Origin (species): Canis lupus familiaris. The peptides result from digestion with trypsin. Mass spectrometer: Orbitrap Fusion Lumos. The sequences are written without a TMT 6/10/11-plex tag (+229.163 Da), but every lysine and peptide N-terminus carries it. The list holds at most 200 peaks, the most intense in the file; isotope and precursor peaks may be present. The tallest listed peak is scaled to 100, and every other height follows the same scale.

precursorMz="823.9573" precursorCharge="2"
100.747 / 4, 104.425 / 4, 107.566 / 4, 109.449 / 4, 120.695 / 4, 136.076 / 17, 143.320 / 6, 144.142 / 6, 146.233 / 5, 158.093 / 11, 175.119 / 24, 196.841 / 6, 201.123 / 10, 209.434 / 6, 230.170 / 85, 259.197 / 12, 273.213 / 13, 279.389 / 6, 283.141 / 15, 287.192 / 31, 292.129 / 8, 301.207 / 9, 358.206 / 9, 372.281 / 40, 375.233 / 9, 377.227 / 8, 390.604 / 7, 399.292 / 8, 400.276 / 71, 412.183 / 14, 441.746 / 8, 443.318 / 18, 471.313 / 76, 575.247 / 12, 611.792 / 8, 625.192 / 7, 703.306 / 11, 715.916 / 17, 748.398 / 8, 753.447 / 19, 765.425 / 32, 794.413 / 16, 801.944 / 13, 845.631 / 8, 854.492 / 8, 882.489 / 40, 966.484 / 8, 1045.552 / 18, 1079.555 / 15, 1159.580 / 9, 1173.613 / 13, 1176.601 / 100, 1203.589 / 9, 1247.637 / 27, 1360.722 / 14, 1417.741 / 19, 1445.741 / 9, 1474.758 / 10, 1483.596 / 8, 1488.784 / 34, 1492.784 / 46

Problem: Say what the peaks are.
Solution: 175.119 y1 +R | 375.233 y3 +TV | 765.425 y6 +YQV | 1079.555 y9 +GQE | 1176.601 y10 +P | 1247.637 y11 +A | 1360.722 y12 +L | 287.192 b1 +G | 400.276 b2 +L | 471.313 b3 +A | 753.447 b6 +PGQ | 882.489 b7 +E | 1045.552 b8 +Y | 1173.613 b9 +Q | 158.093 y1-17 | 358.206 y3-17 | 748.398 y6-17 | 1159.580 y10-17 | 259.197 a1 | 372.281 a2 | 443.318 a3 | 854.492 a7 | 201.123 internal-VT | 283.141 internal-PGQ | 292.129 internal-YQ | 412.183 internal-PGQE | 575.247 internal-PGQEY | 703.306 internal-PGQEYQ | 136.076 immonium Y | 230.170 cleaved tag

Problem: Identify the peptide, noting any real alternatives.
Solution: GLAPGQEYQVTVR (confidence 0.99)